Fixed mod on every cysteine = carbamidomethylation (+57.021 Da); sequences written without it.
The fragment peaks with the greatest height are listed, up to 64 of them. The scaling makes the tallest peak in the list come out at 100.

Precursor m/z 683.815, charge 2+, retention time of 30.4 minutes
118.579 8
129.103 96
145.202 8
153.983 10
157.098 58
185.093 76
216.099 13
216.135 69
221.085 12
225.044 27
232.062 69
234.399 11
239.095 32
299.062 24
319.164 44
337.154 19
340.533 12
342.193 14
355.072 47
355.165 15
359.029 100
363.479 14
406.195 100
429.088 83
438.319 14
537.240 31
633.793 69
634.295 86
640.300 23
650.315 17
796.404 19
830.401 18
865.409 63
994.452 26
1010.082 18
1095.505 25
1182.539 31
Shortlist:
* SPSTESQLMSKGD	0.99
Molecular formula: C54H91N15O24S; Monoisotopic mass: 1365.6082 Da; Backbone bonds with an ion: 9 of 12; Source protein: Beta-adducin (ADD2, P35612); Species: Homo sapiens; Residues whose order the peaks leave open: S6-Q7, K11-D13
Marked peaks: 157.098 = a2 | 185.093 = b2 | 319.164 = y3 | 355.165 = b4-H2O | 406.195 = y4 | 537.240 = y5 | 640.300 = y12++ | 650.315 = y6 | 830.401 = b8 | 865.409 = y8 | 994.452 = y9 | 1095.505 = y10 | 1182.539 = y11

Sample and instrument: The sample under study is from Homo sapiens. Fragment ions were generated by HCD.